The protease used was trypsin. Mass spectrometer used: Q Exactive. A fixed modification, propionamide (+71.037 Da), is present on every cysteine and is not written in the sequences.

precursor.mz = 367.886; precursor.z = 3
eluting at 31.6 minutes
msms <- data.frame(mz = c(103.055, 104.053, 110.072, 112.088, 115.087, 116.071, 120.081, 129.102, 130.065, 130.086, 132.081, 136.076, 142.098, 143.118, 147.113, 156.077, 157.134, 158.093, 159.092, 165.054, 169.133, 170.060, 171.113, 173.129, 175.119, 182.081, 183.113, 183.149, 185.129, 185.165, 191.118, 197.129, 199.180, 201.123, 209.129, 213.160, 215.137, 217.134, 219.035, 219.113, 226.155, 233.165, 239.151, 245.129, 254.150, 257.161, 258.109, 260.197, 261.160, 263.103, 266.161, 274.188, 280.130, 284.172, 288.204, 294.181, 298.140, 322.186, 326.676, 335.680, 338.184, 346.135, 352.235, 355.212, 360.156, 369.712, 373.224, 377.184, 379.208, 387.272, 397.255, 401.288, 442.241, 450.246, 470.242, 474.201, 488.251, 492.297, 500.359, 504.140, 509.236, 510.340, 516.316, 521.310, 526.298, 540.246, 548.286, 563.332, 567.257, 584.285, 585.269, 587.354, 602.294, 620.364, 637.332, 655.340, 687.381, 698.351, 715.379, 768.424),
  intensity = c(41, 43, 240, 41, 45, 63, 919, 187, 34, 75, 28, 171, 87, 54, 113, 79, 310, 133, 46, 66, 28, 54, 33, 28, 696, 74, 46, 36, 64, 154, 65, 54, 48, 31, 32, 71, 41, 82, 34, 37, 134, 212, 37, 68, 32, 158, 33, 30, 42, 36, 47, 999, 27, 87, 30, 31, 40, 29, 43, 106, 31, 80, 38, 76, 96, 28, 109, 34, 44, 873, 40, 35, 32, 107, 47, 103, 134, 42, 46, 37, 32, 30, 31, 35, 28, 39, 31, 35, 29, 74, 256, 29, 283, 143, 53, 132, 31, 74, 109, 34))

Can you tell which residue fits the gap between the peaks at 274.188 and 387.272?
The step is 113.084; leucine or isoleucine (L/I) has residue mass 113.084 and matches it.

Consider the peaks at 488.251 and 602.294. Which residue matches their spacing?
A gap of 114.043 fits asparagine (N), residue mass 114.043.

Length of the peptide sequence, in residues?
Residues: 9.

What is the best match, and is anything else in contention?
KPFDNLLVR - 99%

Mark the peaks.
| m/z | ion |
|---|---|
| 175.119 | y1 |
| 274.188 | y2 |
| 387.272 | y3 |
| 500.359 | y4 |
| 226.155 | b2 |
| 373.224 | b3 |
| 488.251 | b4 |
| 602.294 | b5 |
| 715.379 | b6 |
| 158.093 | y1-NH3 |
| 257.161 | y2-NH3 |
| 209.129 | b2-NH3 |
| 355.212 | b3-H2O |
| 470.242 | b4-H2O |
| 584.285 | b5-H2O |
| 585.269 | b5-NH3 |
| 698.351 | b6-NH3 |
| 687.381 | a6 |
| 185.165 | LV-CO internal |
| 213.160 | LV internal |
| 217.134 | PF-CO internal |
| 245.129 | PF internal |
| 263.103 | FD internal |
| 360.156 | PFD internal |
| 474.201 | PFDN internal |
| 112.088 | immonium R-NH3 |
| 120.081 | immonium F |

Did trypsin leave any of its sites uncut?
The peptide contains none.

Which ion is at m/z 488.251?
That peak, m/z 488.251, is b4: the first 4 residues (KPFD), charge 1+.